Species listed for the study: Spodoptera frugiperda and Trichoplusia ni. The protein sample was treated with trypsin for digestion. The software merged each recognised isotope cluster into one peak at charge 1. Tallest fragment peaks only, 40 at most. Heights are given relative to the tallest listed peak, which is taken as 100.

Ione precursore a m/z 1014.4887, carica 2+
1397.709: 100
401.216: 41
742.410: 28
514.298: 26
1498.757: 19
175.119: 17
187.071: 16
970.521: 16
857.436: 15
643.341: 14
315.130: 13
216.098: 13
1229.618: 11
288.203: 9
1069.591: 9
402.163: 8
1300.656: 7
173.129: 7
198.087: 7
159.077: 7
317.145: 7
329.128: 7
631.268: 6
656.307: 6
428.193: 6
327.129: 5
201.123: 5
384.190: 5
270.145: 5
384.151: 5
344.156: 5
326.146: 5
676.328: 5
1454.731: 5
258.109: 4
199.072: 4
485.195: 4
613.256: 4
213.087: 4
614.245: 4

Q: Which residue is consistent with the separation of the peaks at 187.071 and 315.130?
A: The observed gap, 128.059, agrees with the residue mass of glutamine (Q), 128.059.

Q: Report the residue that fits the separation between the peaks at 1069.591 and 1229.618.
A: Taking the difference yields 160.027, in agreement with cysteine (C) with carbamidomethylation, residue mass 160.031.

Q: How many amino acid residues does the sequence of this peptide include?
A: 18 residues long.

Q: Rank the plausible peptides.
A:
* GEQSQTPAC(cam)VLDVELPER (99%)

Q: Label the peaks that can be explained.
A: 159.077 = a_2 | 175.119 = y_1 | 187.071 = b_2 | 198.087 = int(QS-H2O) | 216.098 = int(QS) | 258.109 = int(EQ) | 270.145 = int(TPA) | 315.130 = b_3 | 317.145 = int(SQT) | 326.146 = int(QSQ-H2O) | 329.128 = int(PAC(cam)) | 344.156 = int(QSQ) | 384.151 = b_4-H2O | 384.190 = y_3-NH3 | 401.216 = y_3 | 402.163 = b_4 | 514.298 = y_4 | 613.256 = b_6-H2O | 614.245 = b_6-NH3 | 631.268 = b_6 | 643.341 = y_5 | 656.307 = int(PAC(cam)VLD) | 742.410 = y_6 | 857.436 = y_7 | 970.521 = y_8 | 1069.591 = y_9 | 1229.618 = y_10 | 1300.656 = y_11 | 1397.709 = y_12 | 1498.757 = y_13